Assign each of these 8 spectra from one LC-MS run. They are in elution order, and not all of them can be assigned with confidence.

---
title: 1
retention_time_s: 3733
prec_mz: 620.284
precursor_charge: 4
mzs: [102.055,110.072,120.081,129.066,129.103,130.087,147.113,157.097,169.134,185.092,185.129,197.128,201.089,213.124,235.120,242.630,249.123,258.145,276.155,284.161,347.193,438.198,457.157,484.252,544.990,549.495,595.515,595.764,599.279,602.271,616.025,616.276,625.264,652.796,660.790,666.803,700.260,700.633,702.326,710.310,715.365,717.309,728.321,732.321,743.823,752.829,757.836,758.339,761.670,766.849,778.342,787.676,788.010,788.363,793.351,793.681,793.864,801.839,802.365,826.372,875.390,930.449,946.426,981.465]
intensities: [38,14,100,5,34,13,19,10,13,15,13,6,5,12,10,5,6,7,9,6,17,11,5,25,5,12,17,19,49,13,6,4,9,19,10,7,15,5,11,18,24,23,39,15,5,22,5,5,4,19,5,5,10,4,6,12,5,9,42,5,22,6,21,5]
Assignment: VPSPHETKPDEDAEAFEN(deam)HAEK (confidence 0.99)
Peak annotations: imm E at 102.055; imm H at 110.072; imm F at 120.081; y1-H2O at 129.103; y1-NH3 at 130.087; y1 at 147.113; int. PS-CO at 157.097; a2 at 169.134; int. PS at 185.092; b2 at 197.128; int. AE at 201.089; int. PH at 235.120; y4^2 at 242.630; y2-H2O at 258.145; y2 at 276.155; b3 at 284.161; y3 at 347.193; y7^2 at 438.198; int. PDED at 457.157; y4 at 484.252; y19^4 at 549.495; y21^4 at 595.515; y21^4 M+1 at 595.764; y5 at 599.279; prec-NH3^4 at 616.025; prec-NH3^4 M+1 at 616.276; b12^2 at 666.803; b13^2 at 702.326; y6-H2O at 710.310; y6 at 728.321; y19^3 at 732.321; b14-H2O^2 at 757.836; b14-NH3^2 at 758.339; b14^2 at 766.849; y21^3 at 793.681; y14^2 at 801.839; b15^2 at 802.365; y7 at 875.390; y8 at 946.426

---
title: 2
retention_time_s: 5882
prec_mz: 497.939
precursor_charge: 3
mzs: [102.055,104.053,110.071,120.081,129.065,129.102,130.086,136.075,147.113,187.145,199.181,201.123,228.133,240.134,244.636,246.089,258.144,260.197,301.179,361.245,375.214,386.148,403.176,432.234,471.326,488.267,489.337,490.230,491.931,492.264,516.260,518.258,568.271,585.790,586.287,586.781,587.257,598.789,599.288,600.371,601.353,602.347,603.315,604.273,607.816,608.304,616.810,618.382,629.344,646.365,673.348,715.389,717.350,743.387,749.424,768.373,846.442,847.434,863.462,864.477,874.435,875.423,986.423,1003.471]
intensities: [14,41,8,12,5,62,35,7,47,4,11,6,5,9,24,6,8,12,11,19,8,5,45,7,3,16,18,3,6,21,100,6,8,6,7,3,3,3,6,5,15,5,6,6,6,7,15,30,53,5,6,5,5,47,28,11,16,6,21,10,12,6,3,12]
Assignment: MRDILNMEKTLK (confidence 0.99)
Peak annotations: imm E at 102.055; imm M at 104.053; y1-H2O at 129.102; y1-NH3 at 130.086; y1 at 147.113; int. LN at 228.133; int. EK-H2O at 240.134; int. NM at 246.089; int. EK at 258.144; y2 at 260.197; y5-NH3^2 at 301.179; y3 at 361.245; y6^2 at 375.214; b3-NH3 at 386.148; b3 at 403.176; y7^2 at 432.234; y4-H2O at 471.326; a4 at 488.267; y4 at 489.337; int. MEKT at 490.230; prec-H2O^3 at 491.931; prec-NH3^3 at 492.264; b4 at 516.260; y5-H2O at 600.371; y5-NH3 at 601.353; b10^2 at 616.810; y5 at 618.382; b5 at 629.344; b11^2 at 673.348; a6 at 715.389; b6 at 743.387; y6 at 749.424; y7-NH3 at 846.442; y7 at 863.462; b7 at 874.435; b8 at 1003.471

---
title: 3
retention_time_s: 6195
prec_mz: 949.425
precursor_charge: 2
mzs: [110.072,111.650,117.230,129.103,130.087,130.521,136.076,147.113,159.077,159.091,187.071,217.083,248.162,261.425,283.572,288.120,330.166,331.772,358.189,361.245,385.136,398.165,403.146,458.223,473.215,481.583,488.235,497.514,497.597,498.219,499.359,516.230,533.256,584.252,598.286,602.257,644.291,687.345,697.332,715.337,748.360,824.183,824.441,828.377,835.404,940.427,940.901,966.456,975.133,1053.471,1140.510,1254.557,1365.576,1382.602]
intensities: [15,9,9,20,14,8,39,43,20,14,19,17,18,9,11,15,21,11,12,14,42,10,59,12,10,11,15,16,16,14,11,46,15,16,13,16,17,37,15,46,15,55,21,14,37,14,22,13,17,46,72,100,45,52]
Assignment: N(deam)ATDLQNSSMSEEELTK (confidence 0.99)
Peak annotations: y1-H2O at 129.103; y1-NH3 at 130.087; y1 at 147.113; a2 at 159.077; b2 at 187.071; int. TD at 217.083; y2 at 248.162; b3 at 288.120; int. TDL at 330.166; y3 at 361.245; b4-H2O at 385.136; b4 at 403.146; int. TDLQ at 458.223; a5 at 488.235; b5-H2O at 498.219; b5 at 516.230; b6 at 644.291; y7 at 835.404; prec-H2O^2 at 940.427; prec-NH3^2 at 940.901; y8 at 966.456; y9 at 1053.471; y10 at 1140.510; y11 at 1254.557; y12-NH3 at 1365.576; y12 at 1382.602

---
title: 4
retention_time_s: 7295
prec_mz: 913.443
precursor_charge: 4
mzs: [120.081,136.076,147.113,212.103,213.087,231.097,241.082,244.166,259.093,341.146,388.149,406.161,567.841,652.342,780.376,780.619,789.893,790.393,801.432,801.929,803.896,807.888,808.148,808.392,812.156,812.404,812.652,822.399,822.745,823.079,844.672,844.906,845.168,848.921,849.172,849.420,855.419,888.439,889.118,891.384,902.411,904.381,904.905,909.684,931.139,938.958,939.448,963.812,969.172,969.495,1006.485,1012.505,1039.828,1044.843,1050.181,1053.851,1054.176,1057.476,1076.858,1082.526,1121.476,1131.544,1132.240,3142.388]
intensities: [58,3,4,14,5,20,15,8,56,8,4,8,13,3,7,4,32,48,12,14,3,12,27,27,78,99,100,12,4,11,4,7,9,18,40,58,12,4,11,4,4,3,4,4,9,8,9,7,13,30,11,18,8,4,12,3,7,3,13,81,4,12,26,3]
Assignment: EEFPNENQVVFARVDC(cam)DQHSDIAQRYRISK (confidence 0.90)
Peak annotations: imm F at 120.081; imm Y at 136.076; y1 at 147.113; a2 at 231.097; b2-H2O at 241.082; b2 at 259.093; int. PNE at 341.146; b3-H2O at 388.149; b3 at 406.161; y9^2 at 567.841; y13^2 at 801.432; y13^2 M+1 at 801.929; y27^4 at 812.156; y27^4 M+1 at 812.404; y27^4 M+2 at 812.652; y20^3 at 822.399; y28^4 at 848.921; y28^4 M+1 at 849.172; y28^4 M+2 at 849.420; y21^3 at 855.419; y22^3 at 888.439; y23^3 at 931.139; y15^2 at 938.958; y24^3 at 969.172; y26^3 at 1050.181; y27^3 at 1082.526; y28^3 at 1131.544

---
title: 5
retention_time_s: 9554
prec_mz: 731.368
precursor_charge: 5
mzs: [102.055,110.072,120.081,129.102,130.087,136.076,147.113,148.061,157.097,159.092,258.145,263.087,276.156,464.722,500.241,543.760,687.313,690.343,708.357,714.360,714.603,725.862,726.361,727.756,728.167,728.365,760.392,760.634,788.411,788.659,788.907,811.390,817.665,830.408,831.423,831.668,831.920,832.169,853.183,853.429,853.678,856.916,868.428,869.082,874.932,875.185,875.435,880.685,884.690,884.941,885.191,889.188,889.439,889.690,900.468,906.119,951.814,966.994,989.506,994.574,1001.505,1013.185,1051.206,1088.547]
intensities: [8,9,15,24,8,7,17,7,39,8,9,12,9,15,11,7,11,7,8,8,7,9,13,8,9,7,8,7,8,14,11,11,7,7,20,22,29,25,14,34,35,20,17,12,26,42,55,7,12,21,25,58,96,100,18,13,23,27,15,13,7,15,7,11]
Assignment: VGSSGDIALHINPRMGN(deam)GTVVRNSLLNGSWGSEEK (confidence 0.75); alternatively VGSSGDIALHIN(deam)PRMGNGTVVRNSLLNGSWGSEEK (confidence 0.15)
Peak annotations (best match): imm E at 102.055; imm H at 110.072; a2 at 129.102; y1-NH3 at 130.087; y1 at 147.113; b2 at 157.097; imm W at 159.092; y2-H2O at 258.145; y2 at 276.156; y23^3 at 830.408; y24^3 at 868.428; b18^2 at 889.439; y25^3 at 906.119; y26^3 at 951.814; y18^2 at 966.994; b20^2 at 989.506; y28^3 at 1013.185

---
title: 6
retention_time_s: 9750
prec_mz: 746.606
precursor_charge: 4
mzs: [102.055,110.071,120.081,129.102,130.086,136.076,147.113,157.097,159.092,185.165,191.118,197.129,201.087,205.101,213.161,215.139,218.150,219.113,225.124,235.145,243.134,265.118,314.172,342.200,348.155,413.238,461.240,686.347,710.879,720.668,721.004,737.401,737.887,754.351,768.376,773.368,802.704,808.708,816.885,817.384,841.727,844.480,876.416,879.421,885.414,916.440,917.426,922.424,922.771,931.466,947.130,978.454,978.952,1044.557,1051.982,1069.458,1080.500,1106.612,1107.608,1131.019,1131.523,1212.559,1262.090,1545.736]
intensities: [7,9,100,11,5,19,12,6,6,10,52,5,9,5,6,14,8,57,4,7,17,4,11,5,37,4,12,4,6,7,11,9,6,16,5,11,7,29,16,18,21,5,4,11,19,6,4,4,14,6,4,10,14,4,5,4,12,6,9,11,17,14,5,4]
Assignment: FAELVYTGFWHSPEC(cam)EFVRHC(cam)IAK (confidence 0.99)
Peak annotations: imm E at 102.055; imm H at 110.071; imm F at 120.081; y1-H2O at 129.102; y1-NH3 at 130.086; imm Y at 136.076; y1 at 147.113; imm W at 159.092; int. LV-CO at 185.165; a2 at 191.118; int. AE at 201.087; int. LV at 213.161; int. EL-CO at 215.139; y2 at 218.150; b2 at 219.113; int. EL-H2O at 225.124; int. EL at 243.134; int. YT at 265.118; int. AEL at 314.172; int. ELV at 342.200; b3 at 348.155; int. AELV at 413.238; b4 at 461.240; y17^3 at 720.668; y17^3 M+1 at 721.004; y18^3 at 754.351; b13^2 at 768.376; y12^2 at 773.368; y19^3 at 808.708; y13^2 at 816.885; y13^2 M+1 at 817.384; y20^3 at 841.727; y14-H2O^2 at 876.416; y21^3 at 879.421; y14^2 at 885.414; y15^2 at 978.454; y15^2 M+1 at 978.952; y16^2 at 1051.982; y17^2 at 1080.500; y18^2 at 1131.019; y18^2 M+1 at 1131.523; y19^2 at 1212.559; y20^2 at 1262.090; y12 at 1545.736

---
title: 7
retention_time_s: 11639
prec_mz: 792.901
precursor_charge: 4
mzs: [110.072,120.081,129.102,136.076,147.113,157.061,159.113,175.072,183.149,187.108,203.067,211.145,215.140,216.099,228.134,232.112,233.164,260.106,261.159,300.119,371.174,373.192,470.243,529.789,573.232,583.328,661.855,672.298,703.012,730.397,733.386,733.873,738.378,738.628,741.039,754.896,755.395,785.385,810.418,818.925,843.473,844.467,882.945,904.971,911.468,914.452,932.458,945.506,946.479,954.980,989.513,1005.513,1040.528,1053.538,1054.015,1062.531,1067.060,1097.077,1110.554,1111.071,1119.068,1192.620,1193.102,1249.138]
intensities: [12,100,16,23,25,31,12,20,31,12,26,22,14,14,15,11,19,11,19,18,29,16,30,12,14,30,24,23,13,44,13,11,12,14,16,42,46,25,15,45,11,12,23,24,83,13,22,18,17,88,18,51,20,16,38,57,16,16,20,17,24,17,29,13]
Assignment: SDPLC(cam)VLFLNTSGQQWYEVERTERIK (confidence 0.99)
Peak annotations: imm F at 120.081; y1-H2O at 129.102; imm Y at 136.076; y1 at 147.113; a2 at 175.072; int. PL-CO at 183.149; b2 at 203.067; int. PL at 211.145; int. NT at 216.099; int. LN at 228.134; int. C(cam)V-CO at 232.112; int. LF-CO at 233.164; int. C(cam)V at 260.106; int. LF at 261.159; b3 at 300.119; int. PLC(cam) at 371.174; int. LC(cam)V at 373.192; int. PLC(cam)V at 470.243; b5 at 573.232; int. PLC(cam)VL at 583.328; y10^2 at 661.855; b6 at 672.298; int. PLC(cam)VLF at 730.397; y11^2 at 754.896; y11^2 M+1 at 755.395; b7 at 785.385; y12-NH3^2 at 810.418; y12^2 at 818.925; y13^2 at 882.945; y14^2 at 911.468; b8-H2O at 914.452; b8 at 932.458; y15-NH3^2 at 946.479; y15^2 at 954.980; y24^3 at 989.513; y16^2 at 1005.513; y17-H2O^2 at 1053.538; y17-NH3^2 at 1054.015; y17^2 at 1062.531; y18-NH3^2 at 1110.554; y18^2 at 1119.068; y19^2 at 1192.620; y20^2 at 1249.138

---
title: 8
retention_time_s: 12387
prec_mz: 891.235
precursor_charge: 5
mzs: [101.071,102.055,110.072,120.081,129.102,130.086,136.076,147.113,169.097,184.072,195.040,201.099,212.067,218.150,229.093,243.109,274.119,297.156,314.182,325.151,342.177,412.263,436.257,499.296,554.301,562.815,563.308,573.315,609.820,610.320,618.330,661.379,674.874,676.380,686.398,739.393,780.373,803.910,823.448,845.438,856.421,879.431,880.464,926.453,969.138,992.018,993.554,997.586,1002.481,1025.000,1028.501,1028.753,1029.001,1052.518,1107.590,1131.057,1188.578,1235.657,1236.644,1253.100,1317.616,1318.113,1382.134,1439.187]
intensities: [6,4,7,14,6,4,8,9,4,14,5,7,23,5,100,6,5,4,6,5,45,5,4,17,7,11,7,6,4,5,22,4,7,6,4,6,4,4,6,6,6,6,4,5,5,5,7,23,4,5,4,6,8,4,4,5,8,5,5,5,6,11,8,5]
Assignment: NNIPASGLHLFGINQLEEEDMM(ox)TNQRDEELPTLLHFAAK (confidence 0.55); alternatively NNIPASGLHLFGINQLEEEDM(ox)MTNQRDEELPTLLHFAAK (confidence 0.35)
Peak annotations (best match): imm Q at 101.071; imm E at 102.055; imm H at 110.072; imm F at 120.081; y1-H2O at 129.102; y1-NH3 at 130.086; y1 at 147.113; int. PA at 169.097; a2 at 201.099; b2-NH3 at 212.067; y2 at 218.150; b2 at 229.093; int. NQ at 243.109; a3 at 314.182; b3-NH3 at 325.151; b3 at 342.177; y4 at 436.257; y9^2 at 499.296; y5 at 573.315; y6 at 686.398; y17^2 at 992.018; y9 at 997.586; y19^2 at 1131.057; y20^2 at 1188.578; y21^2 at 1253.100; y22^2 at 1317.616; y22^2 M+1 at 1318.113; y23^2 at 1382.134

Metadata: Source species: Homo sapiens. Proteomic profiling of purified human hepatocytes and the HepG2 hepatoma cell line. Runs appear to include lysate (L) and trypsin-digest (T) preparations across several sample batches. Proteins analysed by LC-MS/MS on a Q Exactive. Protease used: trypsin. Precursor fragmentation: HCD.